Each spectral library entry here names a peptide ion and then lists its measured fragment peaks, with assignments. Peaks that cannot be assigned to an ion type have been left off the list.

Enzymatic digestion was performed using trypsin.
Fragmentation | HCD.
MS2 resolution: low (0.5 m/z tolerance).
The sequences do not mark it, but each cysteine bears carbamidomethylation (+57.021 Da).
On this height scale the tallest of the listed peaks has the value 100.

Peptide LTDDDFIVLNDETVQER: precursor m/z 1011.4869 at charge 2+
(1202.77,100) "y10"
(1103.67,71) "y9"
(1203.77,44) "y10 13C"
(990.58,44) "y8"
(1104.66,29) "y9 13C"
(761.47,28) "y6"
(1315.88,23) "y11"
(991.58,14) "y8 13C"
(175.19,13) "y1"
(1462.99,11) "y12"
(707.36,10) "b6"
(215.18,10) "b2"
(560.27,10) "b5"
(1316.85,10) "y11 13C"
(689.30,10) "b6-H2O"
(632.40,9) "y5"
(973.54,9) "y8-NH3"
(542.25,8) "b5-H2O"
(432.33,8) "y3"
(531.34,7) "y4"
(187.12,7) "a2"
(415.25,7) "y3-NH3"
(1463.93,6) "y12 13C"
(1185.66,6) "y10-NH3"
(876.49,6) "y7"
(445.23,5) "b4"
(514.25,5) "y4-NH3"
(802.45,5) "b7-H2O"
Match probability: 99%